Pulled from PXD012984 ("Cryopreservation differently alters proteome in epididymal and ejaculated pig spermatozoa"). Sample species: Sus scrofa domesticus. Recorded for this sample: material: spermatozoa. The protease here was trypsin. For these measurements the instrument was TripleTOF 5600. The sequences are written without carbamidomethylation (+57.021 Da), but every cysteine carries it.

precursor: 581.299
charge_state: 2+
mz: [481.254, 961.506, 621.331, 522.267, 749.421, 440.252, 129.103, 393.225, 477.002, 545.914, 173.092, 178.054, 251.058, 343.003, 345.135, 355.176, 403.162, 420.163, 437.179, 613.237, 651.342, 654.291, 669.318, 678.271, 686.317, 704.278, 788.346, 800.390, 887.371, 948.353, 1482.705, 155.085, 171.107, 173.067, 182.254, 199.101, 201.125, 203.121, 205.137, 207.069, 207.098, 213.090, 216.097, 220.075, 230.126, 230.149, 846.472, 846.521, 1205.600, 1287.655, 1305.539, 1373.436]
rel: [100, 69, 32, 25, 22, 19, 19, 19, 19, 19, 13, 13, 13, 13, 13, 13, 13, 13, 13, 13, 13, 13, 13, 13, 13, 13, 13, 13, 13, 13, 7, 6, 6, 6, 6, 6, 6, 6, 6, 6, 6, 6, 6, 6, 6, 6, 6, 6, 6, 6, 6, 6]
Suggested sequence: AEPDKVEAFR 0.99
Modified residues: none | Molecular formula: C51H80N14O17 | Calculated mass: 1160.5826 Da | Matched intensity: 38% | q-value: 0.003 | Protein's organism: Sus scrofa | Measured neutral mass: 1160.583 Da | Stretches of unproven order: A1-E2, P3-D4, A8-R10
Ions assigned: 393.225 -> y3, 522.267 -> y4, 621.331 -> y5, 749.421 -> y6, 961.506 -> y8, 481.254 -> y8++, 173.092 -> a2